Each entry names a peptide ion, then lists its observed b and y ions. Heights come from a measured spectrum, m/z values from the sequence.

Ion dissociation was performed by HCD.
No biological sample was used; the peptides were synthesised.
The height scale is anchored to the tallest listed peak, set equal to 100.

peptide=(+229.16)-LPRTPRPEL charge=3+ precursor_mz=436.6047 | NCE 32
BEGIN PEAKS
[132.102]=52 [y1]
[298.708]=98 [b3^2]
[306.179]=14 [y5^2]
[343.254]=90 [b1]
[349.232]=31 [b4^2]
[358.197]=33 [y3]
[440.307]=7 [b2]
[475.809]=21 [b6^2]
[483.280]=40 [y8^2]
[514.298]=7 [y4]
[611.351]=100 [y5]
[712.399]=50 [y6]
END PEAKS

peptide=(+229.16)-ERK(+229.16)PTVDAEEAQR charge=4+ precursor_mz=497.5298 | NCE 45
BEGIN PEAKS
[175.119]=100 [y1]
[258.161]=16 [b2^2]
[291.529]=3 [b3^3]
[303.178]=19 [y2]
[323.880]=1 [b4^3]
[357.562]=9 [b5^3]
[359.213]=13 [b1]
[374.215]=68 [y3]
[390.585]=4 [b6^3]
[428.927]=95 [b7^3]
[436.790]=5 [b3^2]
[452.606]=9 [b8^3]
[485.316]=2 [b4^2]
[495.621]=16 [b9^3]
[503.257]=56 [y4]
[515.314]=22 [b2]
[535.840]=6 [b5^2]
[538.635]=6 [b10^3]
[585.374]=6 [b6^2]
[605.000]=3 [b12^3]
[632.300]=26 [y5]
[642.887]=67 [b7^2]
[678.406]=9 [b8^2]
[703.337]=62 [y6]
[736.899]=2 [y11^2]
[742.927]=17 [b9^2]
[807.449]=6 [b10^2]
[818.364]=27 [y7]
[917.432]=10 [y8]
[1018.480]=6 [y9]
[1115.533]=16 [y10]
END PEAKS

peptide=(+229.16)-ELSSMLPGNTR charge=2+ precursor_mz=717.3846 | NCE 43
BEGIN PEAKS
[175.119]=52 [y1]
[276.167]=14 [y2]
[359.213]=100 [b1]
[390.210]=4 [y3]
[447.231]=5 [y4]
[472.297]=28 [b2]
[544.284]=51 [y5]
[559.329]=35 [b3]
[646.361]=89 [b4]
[657.368]=10 [y6]
[777.401]=59 [b5]
[788.408]=8 [y7]
[875.440]=13 [y8]
[890.485]=23 [b6]
[962.472]=17 [y9]
[1044.560]=2 [b8]
[1075.556]=19 [y10]
END PEAKS

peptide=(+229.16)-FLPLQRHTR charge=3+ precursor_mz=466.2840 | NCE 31
BEGIN PEAKS
[175.119]=62 [y1]
[207.116]=8 [y3^2]
[276.167]=11 [y2]
[285.167]=5 [y4^2]
[349.196]=4 [y5^2]
[377.239]=23 [b1]
[405.738]=1 [y6^2]
[413.226]=34 [y3]
[454.265]=15 [y7^2]
[490.323]=100 [b2]
[492.813]=28 [b6^2]
[510.807]=16 [y8^2]
[561.343]=16 [b7^2]
[587.375]=3 [b3]
[611.867]=31 [b8^2]
[697.385]=1 [y5]
[700.460]=25 [b4]
[828.518]=6 [b5]
[907.522]=4 [y7]
END PEAKS

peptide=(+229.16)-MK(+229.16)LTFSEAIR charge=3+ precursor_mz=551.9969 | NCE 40
BEGIN PEAKS
[175.119]=78 [y1]
[288.203]=5 [y2]
[359.240]=35 [y3]
[359.738]=19 [b2^2]
[361.211]=13 [b1]
[416.280]=17 [b3^2]
[466.804]=24 [b4^2]
[488.283]=4 [y4]
[540.338]=22 [b5^2]
[575.315]=12 [y5]
[583.854]=36 [b6^2]
[647.390]=17 [y9^2]
[648.375]=100 [b7^2]
[683.894]=47 [b8^2]
[718.469]=4 [b2]
[722.383]=13 [y6]
[740.436]=13 [b9^2]
[823.431]=16 [y7]
[936.515]=11 [y8]
[1295.743]=2 [b7]
END PEAKS

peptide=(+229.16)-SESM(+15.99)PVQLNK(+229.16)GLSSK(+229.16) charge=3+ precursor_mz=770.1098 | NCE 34
BEGIN PEAKS
[317.202]=21 [b1]
[376.276]=36 [y1]
[446.245]=43 [b2]
[463.308]=14 [y2]
[533.277]=43 [b3]
[539.355]=29 [y6^2]
[550.340]=50 [y3]
[596.377]=36 [y7^2]
[652.919]=29 [y8^2]
[663.424]=14 [y4]
[680.312]=29 [b4]
[716.948]=29 [y9^2]
[720.445]=86 [y5]
[794.942]=7 [b10^2]
[815.009]=100 [y11^2]
[879.995]=7 [b12^2]
[1191.746]=14 [y7]
END PEAKS

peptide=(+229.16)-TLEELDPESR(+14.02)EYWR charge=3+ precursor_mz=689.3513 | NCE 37
BEGIN PEAKS
[175.119]=11 [y1]
[331.218]=6 [b1]
[361.198]=1 [y2]
[444.302]=5 [b2]
[455.730]=24 [y6^2]
[524.262]=4 [y3]
[568.778]=100 [y8^2]
[573.345]=11 [b3]
[653.304]=3 [y4]
[702.387]=14 [b4]
[771.896]=1 [b11^2]
[815.471]=5 [b5]
[868.418]=2 [y13^2]
[930.498]=35 [b6]
[946.467]=2 [b13^2]
END PEAKS

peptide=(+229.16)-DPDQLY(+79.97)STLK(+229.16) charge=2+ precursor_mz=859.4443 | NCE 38
BEGIN PEAKS
[345.197]=100 [b1]
[376.276]=41 [y1]
[442.250]=2 [b2]
[489.360]=14 [y2]
[557.277]=49 [b3]
[590.407]=10 [y3]
[677.440]=18 [y4]
[685.335]=16 [b4]
[687.349]=3 [y9^2]
[798.419]=11 [b5]
[920.469]=11 [y5]
[1033.553]=4 [y6]
[1041.449]=4 [b6]
[1128.481]=1 [b7]
[1161.612]=1 [y7]
[1229.529]=2 [b8]
[1342.613]=2 [b9]
[1373.692]=13 [y9]
END PEAKS

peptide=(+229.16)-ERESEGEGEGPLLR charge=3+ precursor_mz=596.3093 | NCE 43
BEGIN PEAKS
[175.119]=79 [y1]
[249.674]=8 [y4^2]
[258.161]=13 [b2^2]
[288.203]=15 [y2]
[322.682]=5 [b3^2]
[359.213]=11 [b1]
[366.198]=4 [b4^2]
[401.287]=9 [y3]
[430.719]=10 [b5^2]
[459.230]=9 [b6^2]
[498.340]=12 [y4]
[515.314]=1 [b2]
[523.751]=23 [b7^2]
[552.262]=31 [b8^2]
[555.361]=58 [y5]
[616.783]=39 [b9^2]
[645.294]=100 [b10^2]
[684.404]=9 [y6]
[693.820]=19 [b11^2]
[714.857]=5 [y13^2]
[741.425]=28 [y7]
[750.362]=6 [b12^2]
[806.904]=4 [b13^2]
[860.431]=3 [b5]
[870.468]=4 [y8]
[917.453]=1 [b6]
[927.489]=15 [y9]
[1046.495]=2 [b7]
[1056.532]=3 [y10]
[1103.517]=3 [b8]
[1143.564]=4 [y11]
[1232.559]=2 [b9]
[1272.607]=3 [y12]
[1289.581]=7 [b10]
END PEAKS

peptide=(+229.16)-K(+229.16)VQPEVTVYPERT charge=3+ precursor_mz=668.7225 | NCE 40
BEGIN PEAKS
[120.066]=1 [y1]
[251.635]=2 [y4^2]
[276.167]=21 [y2]
[294.218]=36 [b1^2]
[343.752]=43 [b2^2]
[405.209]=2 [y3]
[407.781]=100 [b3^2]
[456.308]=4 [b4^2]
[502.262]=27 [y4]
[520.829]=81 [b5^2]
[570.363]=37 [b6^2]
[587.428]=24 [b1]
[620.887]=51 [b7^2]
[665.325]=23 [y5]
[670.421]=14 [b8^2]
[686.497]=11 [b2]
[751.953]=5 [b9^2]
[764.394]=20 [y6]
[814.555]=15 [b3]
[865.000]=3 [b11^2]
[865.441]=27 [y7]
[964.510]=20 [y8]
[1040.651]=4 [b5]
[1093.552]=6 [y9]
[1190.605]=31 [y10]
[1318.664]=5 [y11]
[1417.732]=4 [y12]
END PEAKS

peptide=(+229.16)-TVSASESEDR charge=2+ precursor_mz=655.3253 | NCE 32
BEGIN PEAKS
[175.119]=100 [y1]
[290.146]=59 [y2]
[331.218]=29 [b1]
[430.286]=23 [b2]
[506.221]=31 [y4]
[517.318]=12 [b3]
[588.355]=17 [b4]
[675.387]=14 [b5]
[722.295]=7 [y6]
[793.332]=9 [y7]
[804.430]=45 [b6]
[880.364]=34 [y8]
[891.462]=16 [b7]
[979.433]=26 [y9]
[1020.505]=43 [b8]
[1135.532]=82 [b9]
END PEAKS

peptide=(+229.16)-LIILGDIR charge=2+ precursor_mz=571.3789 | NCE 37
BEGIN PEAKS
[175.119]=13 [y1]
[288.203]=100 [y2]
[343.254]=15 [b1]
[456.338]=17 [b2]
[569.422]=15 [b3]
[573.336]=1 [y5]
[682.506]=6 [b4]
[686.420]=3 [y6]
[739.528]=3 [b5]
[799.504]=5 [y7]
[854.555]=38 [b6]
[967.639]=1 [b7]
END PEAKS

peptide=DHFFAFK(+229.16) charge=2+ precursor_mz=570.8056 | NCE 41
BEGIN PEAKS
[253.093]=100 [b2]
[376.276]=20 [y1]
[400.162]=24 [b3]
[523.344]=19 [y2]
[594.381]=16 [y3]
[741.450]=16 [y4]
[888.518]=6 [y5]
END PEAKS